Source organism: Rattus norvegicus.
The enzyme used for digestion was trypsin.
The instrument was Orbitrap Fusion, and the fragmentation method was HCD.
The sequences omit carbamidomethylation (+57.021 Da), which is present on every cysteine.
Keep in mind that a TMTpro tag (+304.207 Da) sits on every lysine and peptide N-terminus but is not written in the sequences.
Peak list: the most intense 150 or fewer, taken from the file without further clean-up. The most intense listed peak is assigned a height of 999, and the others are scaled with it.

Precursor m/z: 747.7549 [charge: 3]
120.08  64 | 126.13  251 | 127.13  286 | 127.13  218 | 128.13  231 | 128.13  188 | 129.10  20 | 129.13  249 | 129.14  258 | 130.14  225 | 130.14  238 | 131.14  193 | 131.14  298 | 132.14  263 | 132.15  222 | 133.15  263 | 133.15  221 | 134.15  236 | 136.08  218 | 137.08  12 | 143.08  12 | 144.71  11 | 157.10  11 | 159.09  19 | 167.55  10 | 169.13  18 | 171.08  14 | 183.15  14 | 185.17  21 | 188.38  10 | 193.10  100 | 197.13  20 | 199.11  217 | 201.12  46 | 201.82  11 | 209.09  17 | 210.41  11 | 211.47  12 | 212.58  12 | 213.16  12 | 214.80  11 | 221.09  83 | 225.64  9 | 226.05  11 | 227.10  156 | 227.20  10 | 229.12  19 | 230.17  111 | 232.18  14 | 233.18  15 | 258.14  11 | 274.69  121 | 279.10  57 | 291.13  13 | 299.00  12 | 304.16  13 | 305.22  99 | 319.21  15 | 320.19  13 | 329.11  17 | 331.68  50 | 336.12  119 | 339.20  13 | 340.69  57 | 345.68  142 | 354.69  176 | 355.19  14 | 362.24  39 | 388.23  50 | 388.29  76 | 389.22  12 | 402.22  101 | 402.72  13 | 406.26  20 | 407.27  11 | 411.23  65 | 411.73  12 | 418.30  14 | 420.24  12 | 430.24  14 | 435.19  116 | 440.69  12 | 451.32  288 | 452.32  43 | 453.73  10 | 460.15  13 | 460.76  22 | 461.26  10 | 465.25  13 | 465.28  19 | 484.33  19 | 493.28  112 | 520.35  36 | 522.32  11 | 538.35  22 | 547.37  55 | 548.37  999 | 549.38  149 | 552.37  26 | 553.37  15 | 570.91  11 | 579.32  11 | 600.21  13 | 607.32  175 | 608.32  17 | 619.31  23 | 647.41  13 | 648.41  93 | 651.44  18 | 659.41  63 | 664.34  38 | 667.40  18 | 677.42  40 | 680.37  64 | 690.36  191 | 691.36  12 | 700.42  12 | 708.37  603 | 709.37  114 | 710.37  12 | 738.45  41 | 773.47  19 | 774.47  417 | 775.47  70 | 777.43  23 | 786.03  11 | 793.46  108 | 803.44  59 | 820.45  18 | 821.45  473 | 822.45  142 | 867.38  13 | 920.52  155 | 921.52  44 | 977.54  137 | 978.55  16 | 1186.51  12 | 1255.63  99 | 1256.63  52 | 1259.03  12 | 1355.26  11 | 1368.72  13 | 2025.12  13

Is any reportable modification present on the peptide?
None.

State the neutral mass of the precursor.
(m/z − 1.00728) × 3 = 2240.243 Da.

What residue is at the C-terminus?
Lysine (K).

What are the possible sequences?
GMNTLVGYDLVPEPK (0.99)

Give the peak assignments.
reporter ion: 126.13
reporter ion: 127.13
reporter ion: 127.13
reporter ion: 128.13
reporter ion: 128.13
internal VG-CO: 129.10
reporter ion: 129.13
reporter ion: 129.14
reporter ion: 130.14
reporter ion: 130.14
reporter ion: 131.14
reporter ion: 131.14
reporter ion: 132.14
reporter ion: 132.15
reporter ion: 133.15
reporter ion: 133.15
reporter ion: 134.15
immonium Y: 136.08
immonium Y iso1: 137.08
internal VG: 157.10
internal VP-CO: 169.13
internal LV-CO: 185.17
internal GY-CO: 193.10
internal VP: 197.13
internal PE-CO: 199.11
internal DL-CO: 201.12
internal PE-H2O: 209.09
internal LV: 213.16
internal GY: 221.09
internal PE: 227.10
internal DL: 229.12
y2(2+): 274.69
internal YD: 279.10
tag ion: 305.22
internal GYD: 336.12
b1: 362.24
internal VGYD: 435.19
y1: 451.32
y1 iso1: 452.32
a2: 465.28
b2: 493.28
y2: 548.37
y2 iso1: 549.38
a3: 579.32
b3: 607.32
b3 iso1: 608.32
y3-H2O: 659.41
y3: 677.42
a4: 680.37
b4-H2O: 690.36
b4-H2O iso1: 691.36
b4: 708.37
b4 iso1: 709.37
b4 iso2: 710.37
y4: 774.47
y4 iso1: 775.47
a5: 793.46
b5-H2O: 803.44
b5: 821.45
b5 iso1: 822.45
b6: 920.52
b6 iso1: 921.52
b7: 977.54
b7 iso1: 978.55
b9: 1255.63
b9 iso1: 1256.63
b10: 1368.72

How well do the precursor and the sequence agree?
The calculated m/z is 747.7530, so the error is +2.5 ppm.

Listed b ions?
b1, b2, b3, b4, b5, b6, b7, b9 and b10.